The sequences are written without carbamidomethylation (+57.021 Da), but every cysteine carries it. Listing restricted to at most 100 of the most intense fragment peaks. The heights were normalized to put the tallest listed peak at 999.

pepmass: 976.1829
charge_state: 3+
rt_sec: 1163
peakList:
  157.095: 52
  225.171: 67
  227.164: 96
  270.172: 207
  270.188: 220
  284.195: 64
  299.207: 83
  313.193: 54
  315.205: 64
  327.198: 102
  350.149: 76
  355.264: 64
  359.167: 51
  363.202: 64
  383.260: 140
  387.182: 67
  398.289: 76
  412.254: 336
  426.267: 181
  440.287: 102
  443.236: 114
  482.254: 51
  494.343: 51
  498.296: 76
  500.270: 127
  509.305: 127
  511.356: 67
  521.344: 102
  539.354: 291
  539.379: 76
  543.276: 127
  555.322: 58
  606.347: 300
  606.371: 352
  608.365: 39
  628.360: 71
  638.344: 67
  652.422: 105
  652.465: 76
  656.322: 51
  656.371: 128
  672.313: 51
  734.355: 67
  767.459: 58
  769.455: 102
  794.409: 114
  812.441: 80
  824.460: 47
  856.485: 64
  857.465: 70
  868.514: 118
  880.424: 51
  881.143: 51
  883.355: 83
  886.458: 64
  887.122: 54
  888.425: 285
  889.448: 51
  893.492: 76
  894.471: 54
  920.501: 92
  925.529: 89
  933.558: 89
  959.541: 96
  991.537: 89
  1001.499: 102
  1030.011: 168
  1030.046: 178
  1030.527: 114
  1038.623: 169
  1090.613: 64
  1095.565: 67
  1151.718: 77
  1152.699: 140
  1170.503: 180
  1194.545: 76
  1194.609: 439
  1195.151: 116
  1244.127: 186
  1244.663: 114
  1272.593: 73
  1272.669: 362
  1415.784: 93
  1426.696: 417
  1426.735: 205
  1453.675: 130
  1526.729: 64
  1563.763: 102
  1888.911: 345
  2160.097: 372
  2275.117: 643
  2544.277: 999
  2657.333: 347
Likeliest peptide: GVIIGVIDTGIIPDHPSFSDVGMPPPPAK [outside chance]; else GVIIGVIDTGILPDHPSFSDVGMPPPPAK [outside chance]; else GVIIGVLDTGILPDHPSFSDVGMPPPPAK [outside chance]
Leucine and isoleucine cannot be told apart here.
Neutral mass: 2925.527 Da
Peak assignments (best match):
157.095	b2+
284.195	int IIG
315.205	y3+
363.202	int PPPA
383.260	b4+
412.254	y4+
440.287	b5+
509.305	y5+
511.356	a6+
521.344	b6-H2O+
539.354	b6+
606.371	y6+
656.322	y13-H2O++
767.459	b8+
794.409	y8+
868.514	b9+
886.458	y26+++
888.425	y17++
893.492	y9+
925.529	b10+
1001.499	y19++
1030.011	y20++
1038.623	b11+
1095.565	y11+
1151.718	b12+
1194.609	y23++
1244.127	y24++
1426.696	y14+
1426.735	y28-NH3++
1563.763	y15+
1888.911	y18+
2160.097	y21+
2275.117	y22+
2544.277	y25+
2657.333	y26+

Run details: Digestion enzyme: trypsin. Mass spectrometer: TripleTOF 5600.